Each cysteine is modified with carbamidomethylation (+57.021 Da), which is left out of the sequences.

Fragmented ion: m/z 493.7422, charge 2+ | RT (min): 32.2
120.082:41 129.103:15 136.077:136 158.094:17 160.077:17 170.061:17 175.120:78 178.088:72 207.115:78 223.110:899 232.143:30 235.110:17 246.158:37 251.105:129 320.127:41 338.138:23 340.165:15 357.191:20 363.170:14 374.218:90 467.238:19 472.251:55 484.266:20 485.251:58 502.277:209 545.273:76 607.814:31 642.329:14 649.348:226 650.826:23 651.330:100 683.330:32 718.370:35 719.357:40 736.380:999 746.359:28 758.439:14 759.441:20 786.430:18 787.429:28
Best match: SYSFQQAR [confident, 99%]
Bonds covered: 6 of 7
Order not shown by the fragments: S1-Y2
Ion assignments:
120.082  immonium F
136.077  immonium Y
158.094  y1-NH3
175.120  y1
207.115  int SF-CO
223.110  a2
235.110  int SF
246.158  y2
251.105  b2
320.127  b3-H2O
338.138  b3
357.191  y3-NH3
363.170  int SFQ
374.218  y3
484.266  y4-H2O
485.251  y4-NH3
502.277  y4
649.348  y5
718.370  y6-H2O
719.357  y6-NH3
736.380  y6

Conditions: Protein digestion was performed with trypsin. Fragmentation by HCD; spectra measured on Orbitrap Fusion Lumos.